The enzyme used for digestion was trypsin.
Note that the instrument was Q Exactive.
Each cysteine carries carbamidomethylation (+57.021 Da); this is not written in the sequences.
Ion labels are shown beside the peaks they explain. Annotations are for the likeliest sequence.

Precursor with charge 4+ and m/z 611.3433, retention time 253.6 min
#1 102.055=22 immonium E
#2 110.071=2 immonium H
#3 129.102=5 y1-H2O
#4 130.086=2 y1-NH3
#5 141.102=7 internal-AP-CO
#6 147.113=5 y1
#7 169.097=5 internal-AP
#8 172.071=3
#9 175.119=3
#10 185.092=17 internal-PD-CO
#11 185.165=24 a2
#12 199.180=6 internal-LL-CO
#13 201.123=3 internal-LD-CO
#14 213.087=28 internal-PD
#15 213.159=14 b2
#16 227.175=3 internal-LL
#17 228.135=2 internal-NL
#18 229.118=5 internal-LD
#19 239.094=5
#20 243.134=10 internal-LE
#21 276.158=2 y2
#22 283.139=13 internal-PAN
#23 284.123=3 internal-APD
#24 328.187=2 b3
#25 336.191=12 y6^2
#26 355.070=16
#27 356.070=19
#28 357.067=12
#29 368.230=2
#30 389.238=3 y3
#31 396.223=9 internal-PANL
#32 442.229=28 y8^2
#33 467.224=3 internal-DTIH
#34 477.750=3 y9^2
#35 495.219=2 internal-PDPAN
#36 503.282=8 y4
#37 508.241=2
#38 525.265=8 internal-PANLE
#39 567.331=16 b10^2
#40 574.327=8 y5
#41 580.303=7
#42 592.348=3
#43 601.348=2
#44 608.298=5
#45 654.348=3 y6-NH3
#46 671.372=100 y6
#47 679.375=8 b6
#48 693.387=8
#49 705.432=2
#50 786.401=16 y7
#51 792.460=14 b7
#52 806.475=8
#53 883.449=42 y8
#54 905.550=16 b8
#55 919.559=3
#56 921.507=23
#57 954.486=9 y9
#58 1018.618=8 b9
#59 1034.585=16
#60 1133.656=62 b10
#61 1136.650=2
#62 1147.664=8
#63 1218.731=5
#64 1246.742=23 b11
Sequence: VLDTIHLLLDLLEAPDPANLEK, very strong, 99%
Modified residues: none
Elemental formula: C111H184N26O35
Theoretical neutral mass: 2441.3417 Da
Error: +1.0 ppm
Matched intensity: 79%
Bond coverage: 17 of 21
Precursor neutral mass: 2441.344 Da
Stretches of unproven order: V1-L2, T4-H6, L12-E13